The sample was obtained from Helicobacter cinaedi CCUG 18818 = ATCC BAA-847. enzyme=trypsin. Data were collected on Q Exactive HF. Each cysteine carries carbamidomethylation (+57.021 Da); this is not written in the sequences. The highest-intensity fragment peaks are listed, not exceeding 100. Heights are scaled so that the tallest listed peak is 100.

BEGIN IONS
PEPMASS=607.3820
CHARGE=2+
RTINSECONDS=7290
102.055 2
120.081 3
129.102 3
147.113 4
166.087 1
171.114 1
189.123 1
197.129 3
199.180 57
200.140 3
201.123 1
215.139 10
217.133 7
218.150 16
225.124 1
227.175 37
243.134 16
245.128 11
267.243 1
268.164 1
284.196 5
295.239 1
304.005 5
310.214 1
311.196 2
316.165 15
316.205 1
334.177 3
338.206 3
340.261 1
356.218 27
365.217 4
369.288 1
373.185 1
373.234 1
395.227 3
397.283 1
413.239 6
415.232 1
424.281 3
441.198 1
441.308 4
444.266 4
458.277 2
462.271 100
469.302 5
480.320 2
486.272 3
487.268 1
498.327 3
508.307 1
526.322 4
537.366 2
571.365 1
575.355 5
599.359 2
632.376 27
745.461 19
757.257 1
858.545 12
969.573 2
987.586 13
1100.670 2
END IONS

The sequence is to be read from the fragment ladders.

A neutral mass of 1212.749 Da follows from the precursor at m/z 607.3820 with charge 2+.

The y-ion series, read from the C-terminus, with a start of 19.018 (water plus a proton):
y1 147.113: +128.095 = K
y2 218.150: +71.037 = A
y3 365.217: +147.067 = F
y4 462.271: +97.054 = P
y5 575.355: +113.084 = L/I
y6 632.376: +57.021 = G
y7 745.461: +113.085 = L/I
y8 858.545: +113.084 = L/I
y9 987.586: +129.041 = E
y10 1100.670: +113.084 = L/I
Gap between the last y ion and the whole peptide (MH+): 113.09 = L/I

Take a proton (1.007) as the start and read the b series from the N-terminus:
b2 227.175: +226.168 = a gap consistent with L/I + L/I
b3 356.218: +129.043 = E
b4 469.302: +113.084 = L/I

Record: peptide LLELLGIPFAK, matched; mass 1212.748 Da, calculated. Telling L from I takes more than these masses.

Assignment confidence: 0.99
Ion assignments:
102.055: Imm-E
120.081: Imm-F
129.102: y1-H2O
147.113: y1
171.114: internal-LG
199.180: a2
200.140: y2-H2O
201.123: y2-NH3
215.139: internal-LE-CO
217.133: internal-PF-CO
218.150: y2
225.124: internal-LE-H2O
227.175: b2
243.134: internal-LE
245.128: internal-PF
268.164: internal-GIP
284.196: internal-LLG
316.165: internal-PFA
338.206: b3-H2O
356.218: b3
365.217: y3
373.234: y7++
397.283: internal-LLGI
413.239: internal-ELLG
415.232: internal-GIPF
441.308: a4
462.271: y4
469.302: b4
575.355: y5
632.376: y6
745.461: y7
858.545: y8
969.573: y9-H2O
987.586: y9
1100.670: y10